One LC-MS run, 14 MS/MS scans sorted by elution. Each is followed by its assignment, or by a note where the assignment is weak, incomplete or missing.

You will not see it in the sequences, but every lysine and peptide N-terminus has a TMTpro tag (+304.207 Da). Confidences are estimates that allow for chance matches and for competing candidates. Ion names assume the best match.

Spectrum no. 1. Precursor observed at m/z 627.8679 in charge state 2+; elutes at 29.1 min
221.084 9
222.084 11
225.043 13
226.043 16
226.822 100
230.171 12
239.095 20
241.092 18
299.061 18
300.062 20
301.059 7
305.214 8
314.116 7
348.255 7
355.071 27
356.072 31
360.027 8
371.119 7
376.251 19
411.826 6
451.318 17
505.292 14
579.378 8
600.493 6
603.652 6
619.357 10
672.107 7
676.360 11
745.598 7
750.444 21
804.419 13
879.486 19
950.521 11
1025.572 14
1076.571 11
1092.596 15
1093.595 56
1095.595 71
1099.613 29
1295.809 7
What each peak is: none made
Peptide: no confident match
Precursor neutral mass: 1253.721 Da

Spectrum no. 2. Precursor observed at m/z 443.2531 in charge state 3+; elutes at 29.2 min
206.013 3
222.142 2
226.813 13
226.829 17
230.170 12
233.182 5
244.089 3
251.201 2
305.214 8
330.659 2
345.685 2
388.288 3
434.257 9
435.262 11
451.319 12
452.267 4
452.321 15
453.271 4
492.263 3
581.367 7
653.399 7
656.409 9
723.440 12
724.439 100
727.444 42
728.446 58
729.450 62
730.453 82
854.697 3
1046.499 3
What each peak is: none made
Peptide: not identified
Precursor neutral mass: 1326.737 Da

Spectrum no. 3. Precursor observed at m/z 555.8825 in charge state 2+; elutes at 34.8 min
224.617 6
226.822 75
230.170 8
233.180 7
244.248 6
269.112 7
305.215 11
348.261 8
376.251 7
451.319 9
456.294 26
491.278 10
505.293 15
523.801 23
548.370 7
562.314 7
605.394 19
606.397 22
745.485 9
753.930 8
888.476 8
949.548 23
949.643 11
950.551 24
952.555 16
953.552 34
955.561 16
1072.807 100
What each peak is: none made
Peptide: none found
Precursor neutral mass: 1109.750 Da

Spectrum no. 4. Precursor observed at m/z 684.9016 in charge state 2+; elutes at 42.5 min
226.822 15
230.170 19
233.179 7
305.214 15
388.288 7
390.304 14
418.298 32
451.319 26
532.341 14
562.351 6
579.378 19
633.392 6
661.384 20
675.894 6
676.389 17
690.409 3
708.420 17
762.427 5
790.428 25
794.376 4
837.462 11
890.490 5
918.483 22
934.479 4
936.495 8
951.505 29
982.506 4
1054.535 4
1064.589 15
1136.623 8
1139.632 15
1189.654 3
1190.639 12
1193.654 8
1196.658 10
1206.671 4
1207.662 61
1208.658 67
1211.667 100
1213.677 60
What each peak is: 451.319 y1 +K | 579.378 y3 +AG | 708.420 y4 +E | 837.462 y5 +E | 951.505 y6 +N | 418.298 b1 +L | 532.341 b2 +N | 661.384 b3 +E | 790.428 b4 +E | 918.483 b6 +AG | 562.351 y3-NH3 | 690.409 y4-H2O | 934.479 y6-NH3 | 390.304 a1 | 633.392 a3 | 762.427 a4 | 890.490 a6 | 675.894 parent-H2O++ | 676.389 parent-NH3++ | 305.214 cleaved tag
Peptide: LNEEAGK (0.35) / something unlisted (0.65)
Precursor neutral mass: 1367.789 Da

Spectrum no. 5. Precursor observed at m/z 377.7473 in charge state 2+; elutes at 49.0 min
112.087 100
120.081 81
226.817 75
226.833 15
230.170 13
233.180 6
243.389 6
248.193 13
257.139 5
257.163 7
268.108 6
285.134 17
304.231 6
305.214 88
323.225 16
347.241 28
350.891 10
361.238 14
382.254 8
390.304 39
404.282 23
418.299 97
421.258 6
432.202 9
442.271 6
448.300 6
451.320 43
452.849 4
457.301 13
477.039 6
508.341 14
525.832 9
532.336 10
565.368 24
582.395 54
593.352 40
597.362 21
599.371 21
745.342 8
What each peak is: none made
Peptide: no peptide assigned
Precursor neutral mass: 753.480 Da

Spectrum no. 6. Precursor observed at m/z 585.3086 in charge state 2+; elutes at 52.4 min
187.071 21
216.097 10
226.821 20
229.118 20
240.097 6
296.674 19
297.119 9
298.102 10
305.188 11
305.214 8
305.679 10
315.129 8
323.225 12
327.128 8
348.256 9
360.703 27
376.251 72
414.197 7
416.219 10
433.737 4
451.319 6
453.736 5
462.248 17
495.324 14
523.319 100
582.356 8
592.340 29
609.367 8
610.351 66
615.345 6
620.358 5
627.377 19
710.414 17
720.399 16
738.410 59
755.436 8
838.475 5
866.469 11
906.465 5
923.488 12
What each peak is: 376.251 b1 +A | 523.319 b2 +F | 610.351 b3 +S | 738.410 b4 +Q | 866.469 b5 +Q | 923.488 b6 +G | 229.118 y2-H2O | 414.197 y4-H2O | 592.340 b3-H2O | 720.399 b4-H2O | 906.465 b6-NH3 | 348.256 a1 | 495.324 a2 | 582.356 a3 | 710.414 a4 | 838.475 a5 | 187.071 internal-GE | 216.097 internal-SQ | 297.119 internal-QGE-H2O | 315.129 internal-QGE | 305.214 cleaved tag
Peptide: AFSQQGEV (0.90)
Mods: only the fixed ones
Protein: Diadenylate cyclase (dacA, A0A150WE78)
Precursor neutral mass: 1168.603 Da

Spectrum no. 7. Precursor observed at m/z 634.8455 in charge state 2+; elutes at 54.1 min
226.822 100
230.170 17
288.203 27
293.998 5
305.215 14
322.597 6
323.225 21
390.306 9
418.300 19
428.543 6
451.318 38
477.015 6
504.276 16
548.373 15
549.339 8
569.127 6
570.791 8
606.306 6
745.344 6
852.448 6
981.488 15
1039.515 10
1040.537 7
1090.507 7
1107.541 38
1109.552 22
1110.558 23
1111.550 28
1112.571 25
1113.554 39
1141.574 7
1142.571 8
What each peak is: 288.203 y2 +IR | 504.276 y4 +SE | 418.300 b1 +I | 549.339 b2 +M | 852.448 b5 +SES | 981.488 b6 +E | 390.306 a1 | 305.215 cleaved tag
Peptide: IMSESEIR (0.75) / something unlisted (0.25)
Precursor neutral mass: 1267.676 Da

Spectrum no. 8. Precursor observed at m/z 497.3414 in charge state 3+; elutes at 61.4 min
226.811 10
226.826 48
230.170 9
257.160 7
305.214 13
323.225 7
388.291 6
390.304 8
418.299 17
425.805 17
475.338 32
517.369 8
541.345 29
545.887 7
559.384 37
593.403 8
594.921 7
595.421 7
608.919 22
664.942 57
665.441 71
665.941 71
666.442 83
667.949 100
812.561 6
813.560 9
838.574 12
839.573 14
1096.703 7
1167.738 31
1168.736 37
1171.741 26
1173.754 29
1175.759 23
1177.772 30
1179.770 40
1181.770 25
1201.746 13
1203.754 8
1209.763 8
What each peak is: 541.345 y5 | 418.299 b1 +L | 425.805 b2++ +K | 475.338 b3++ +V | 559.384 b5++ +PA | 608.919 b6++ +V | 257.160 y2-NH3 | 390.304 a1 | 305.214 cleaved tag
Peptide: LKVPAVVR (0.75) / something unlisted (0.25)
Precursor neutral mass: 1489.002 Da

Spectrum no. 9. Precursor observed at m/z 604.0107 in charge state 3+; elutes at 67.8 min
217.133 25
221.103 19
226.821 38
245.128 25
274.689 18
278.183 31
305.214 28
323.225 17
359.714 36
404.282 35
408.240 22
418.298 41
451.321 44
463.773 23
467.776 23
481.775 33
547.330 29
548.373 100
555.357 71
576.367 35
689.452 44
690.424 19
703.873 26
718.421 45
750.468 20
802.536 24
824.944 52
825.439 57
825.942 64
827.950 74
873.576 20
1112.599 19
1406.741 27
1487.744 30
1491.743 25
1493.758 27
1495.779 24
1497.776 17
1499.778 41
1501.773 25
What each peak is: 463.773 y5++ | 1112.599 y7 +GE | 1406.741 y9 +FF | 703.873 y9++ | 404.282 b1 +V | 305.214 cleaved tag
Peptide: VFFGETMSKR (0.40) / something unlisted (0.60)
Precursor neutral mass: 1809.010 Da

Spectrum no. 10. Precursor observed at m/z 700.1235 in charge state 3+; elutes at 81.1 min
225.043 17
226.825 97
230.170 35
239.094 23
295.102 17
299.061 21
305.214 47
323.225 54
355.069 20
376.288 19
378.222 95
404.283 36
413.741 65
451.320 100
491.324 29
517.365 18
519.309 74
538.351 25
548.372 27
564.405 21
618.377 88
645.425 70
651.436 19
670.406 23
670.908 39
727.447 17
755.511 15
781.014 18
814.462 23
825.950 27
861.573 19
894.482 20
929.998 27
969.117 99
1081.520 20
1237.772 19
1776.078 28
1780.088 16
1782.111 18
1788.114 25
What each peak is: 451.320 y1 +K | 538.351 y2 +S | 651.436 y3 +L | 861.573 y5 +PL | 404.283 b1 +V | 517.365 b2 +I | 781.014 b12++ | 755.511 b4-NH3 | 376.288 a1 | 305.214 cleaved tag
Peptide: VIVRPPLSAPLLSK (0.85) / something unlisted (0.15)
Mods: only the fixed ones
Protein: FecR protein domain-containing protein (Bd3392, Q6MHZ2)
Precursor neutral mass: 2097.349 Da

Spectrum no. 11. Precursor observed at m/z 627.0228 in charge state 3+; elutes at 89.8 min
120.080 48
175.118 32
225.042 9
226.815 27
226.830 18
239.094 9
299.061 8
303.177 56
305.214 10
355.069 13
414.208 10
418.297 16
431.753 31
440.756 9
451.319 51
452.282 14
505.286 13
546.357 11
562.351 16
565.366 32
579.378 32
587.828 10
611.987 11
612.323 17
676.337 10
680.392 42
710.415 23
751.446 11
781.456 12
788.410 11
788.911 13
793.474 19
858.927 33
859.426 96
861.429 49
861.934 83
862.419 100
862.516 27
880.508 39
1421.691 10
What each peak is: 451.319 y1 +K | 579.378 y2 +Q | 710.415 y3 +M | 781.456 y4 +A | 452.282 b1 +F | 565.366 b2 +L | 680.392 b3 +D | 793.474 b4 +L | 880.508 b5 +S | 562.351 y2-NH3 | 120.080 immonium F | 305.214 cleaved tag
Peptide: FLDLSFAAMQK (0.90)
Mods: only the fixed ones
Protein: Apolipoprotein N-acyltransferase (lnt, P61032)
Precursor neutral mass: 1878.047 Da

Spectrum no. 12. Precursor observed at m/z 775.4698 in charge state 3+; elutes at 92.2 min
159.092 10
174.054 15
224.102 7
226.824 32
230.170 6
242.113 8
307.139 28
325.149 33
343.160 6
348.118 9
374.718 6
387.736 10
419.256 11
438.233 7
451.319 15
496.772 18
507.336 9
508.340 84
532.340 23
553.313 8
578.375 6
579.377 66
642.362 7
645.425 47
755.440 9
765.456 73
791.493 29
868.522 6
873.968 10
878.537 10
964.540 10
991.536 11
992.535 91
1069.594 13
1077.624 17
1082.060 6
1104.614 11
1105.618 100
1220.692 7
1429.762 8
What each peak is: none made
Peptide: not identified
Precursor neutral mass: 2323.388 Da

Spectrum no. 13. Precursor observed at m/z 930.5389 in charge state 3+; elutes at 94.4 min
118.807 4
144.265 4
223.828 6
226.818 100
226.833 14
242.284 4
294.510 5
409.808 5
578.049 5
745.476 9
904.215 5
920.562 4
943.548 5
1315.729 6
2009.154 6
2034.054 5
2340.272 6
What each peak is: none made
Peptide: unassigned
Precursor neutral mass: 2788.595 Da

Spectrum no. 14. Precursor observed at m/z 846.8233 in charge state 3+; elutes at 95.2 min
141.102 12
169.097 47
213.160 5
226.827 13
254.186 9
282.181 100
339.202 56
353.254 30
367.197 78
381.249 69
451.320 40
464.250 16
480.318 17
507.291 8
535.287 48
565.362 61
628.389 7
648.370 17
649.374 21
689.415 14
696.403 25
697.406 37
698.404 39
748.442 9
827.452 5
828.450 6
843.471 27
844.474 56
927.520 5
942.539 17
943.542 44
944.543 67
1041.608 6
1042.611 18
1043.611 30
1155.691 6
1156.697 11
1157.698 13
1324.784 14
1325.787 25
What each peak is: 451.320 y1 +K | 1324.784 y9 | 689.415 b4
Peptide: DVAVPLMALGTWGPVYLK (0.35) / VNGFEVLKQFDSNK with an M+1 precursor (0.05) / something unlisted (0.60)
The evidence is split between these peptides.
Precursor neutral mass: 2537.448 Da

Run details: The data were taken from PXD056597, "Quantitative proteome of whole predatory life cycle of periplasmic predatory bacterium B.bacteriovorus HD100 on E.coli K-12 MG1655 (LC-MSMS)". In terms of species, the sample is from Bdellovibrio bacteriovorus HD100. Sample conditions: strain: HD100 and K-12 MG1655; material: cell pellet; genotype: wild type; medium: Ca/HEPES buffer. Proteins were subjected to digestion with trypsin. Instrument of acquisition: Orbitrap Fusion Lumos.